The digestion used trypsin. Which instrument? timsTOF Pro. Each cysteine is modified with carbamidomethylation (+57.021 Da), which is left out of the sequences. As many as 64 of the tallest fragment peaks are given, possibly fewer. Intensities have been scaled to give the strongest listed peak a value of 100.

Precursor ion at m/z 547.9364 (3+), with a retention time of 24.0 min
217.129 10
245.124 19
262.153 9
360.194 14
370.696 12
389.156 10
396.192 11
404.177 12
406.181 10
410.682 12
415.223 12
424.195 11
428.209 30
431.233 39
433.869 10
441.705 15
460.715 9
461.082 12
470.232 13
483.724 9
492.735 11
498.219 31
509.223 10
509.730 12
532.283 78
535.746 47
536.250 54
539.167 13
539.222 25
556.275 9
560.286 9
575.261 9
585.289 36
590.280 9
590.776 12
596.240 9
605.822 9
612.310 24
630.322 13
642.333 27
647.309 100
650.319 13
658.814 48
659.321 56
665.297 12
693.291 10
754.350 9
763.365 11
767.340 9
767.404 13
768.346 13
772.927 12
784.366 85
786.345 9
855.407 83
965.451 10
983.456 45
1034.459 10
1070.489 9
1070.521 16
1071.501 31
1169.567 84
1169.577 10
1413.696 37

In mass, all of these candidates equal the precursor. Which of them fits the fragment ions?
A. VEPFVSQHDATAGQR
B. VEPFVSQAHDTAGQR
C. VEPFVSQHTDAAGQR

B - VEPFVSQAHDTAGQR.

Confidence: very strong, 99%
Ions assigned: 360.194 = y3+, 424.195 = internal SQAH, 428.209 = y8++, 431.233 = y4+, 483.724 = y9-NH3++, 532.283 = y5+, 535.746 = y10++, 536.250 = y10++ 13C, 585.289 = y11++, 630.322 = internal PFVSQA, 647.309 = y6+, 650.319 = y12-NH3++, 658.814 = y12++, 659.321 = y12++ 13C, 763.365 = y14-NH3++, 767.340 = y7-NH3+, 784.366 = y7+, 855.407 = y8+, 965.451 = y9-H2O+, 983.456 = y9+, 1070.489 = y10+, 1169.567 = y11+, 1413.696 = y13+